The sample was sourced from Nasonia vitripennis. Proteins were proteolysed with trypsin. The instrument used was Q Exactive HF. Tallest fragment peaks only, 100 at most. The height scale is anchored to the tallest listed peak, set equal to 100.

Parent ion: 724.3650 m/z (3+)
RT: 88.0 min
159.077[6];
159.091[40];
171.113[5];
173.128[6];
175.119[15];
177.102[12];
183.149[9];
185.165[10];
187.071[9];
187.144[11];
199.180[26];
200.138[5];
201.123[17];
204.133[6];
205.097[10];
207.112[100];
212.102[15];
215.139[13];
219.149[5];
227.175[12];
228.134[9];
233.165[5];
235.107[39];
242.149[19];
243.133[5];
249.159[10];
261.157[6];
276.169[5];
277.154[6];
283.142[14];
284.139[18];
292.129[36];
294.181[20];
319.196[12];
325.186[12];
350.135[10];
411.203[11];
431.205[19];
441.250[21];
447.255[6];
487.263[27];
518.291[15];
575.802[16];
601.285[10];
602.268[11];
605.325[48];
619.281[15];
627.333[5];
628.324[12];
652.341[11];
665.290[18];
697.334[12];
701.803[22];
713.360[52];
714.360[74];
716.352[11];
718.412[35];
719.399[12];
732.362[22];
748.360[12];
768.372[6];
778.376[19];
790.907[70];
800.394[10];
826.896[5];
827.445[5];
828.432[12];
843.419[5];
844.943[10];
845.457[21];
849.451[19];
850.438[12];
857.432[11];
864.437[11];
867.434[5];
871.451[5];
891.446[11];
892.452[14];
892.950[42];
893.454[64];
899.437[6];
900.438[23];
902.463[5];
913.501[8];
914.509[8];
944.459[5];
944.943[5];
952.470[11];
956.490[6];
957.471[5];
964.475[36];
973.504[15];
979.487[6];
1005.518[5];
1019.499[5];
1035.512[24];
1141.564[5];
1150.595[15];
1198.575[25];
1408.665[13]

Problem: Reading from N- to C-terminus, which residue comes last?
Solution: Lysine, written K.

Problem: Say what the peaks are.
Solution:
- y2-H2O, 200.138
- y2-NH3, 201.123
- y3, 319.196
- internal YAD, 350.135
- y4, 447.255
- y5, 518.291
- b6-H2O, 601.285
- b6-NH3, 602.268
- y6, 605.325
- b6, 619.281
- b7-H2O, 714.360
- y7, 718.412
- b7, 732.362
- b8-H2O, 827.445
- b8-NH3, 828.432
- b8, 845.457
- y8, 849.451
- y16-H2O++, 867.434
- b9-NH3, 956.490
- y9, 964.475
- b9, 973.504
- y10, 1035.512
- y11, 1198.575

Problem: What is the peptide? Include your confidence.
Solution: NGTFQALIQYADMLSAQTAK (confidence 99%)

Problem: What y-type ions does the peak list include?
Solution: y3, y4, y5, y6, y7, y8, y9, y10 and y11.

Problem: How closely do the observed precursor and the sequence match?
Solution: Error +0.1 ppm vs. calculated m/z 724.3649.

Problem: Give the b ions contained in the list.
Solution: b6, b7, b8 and b9.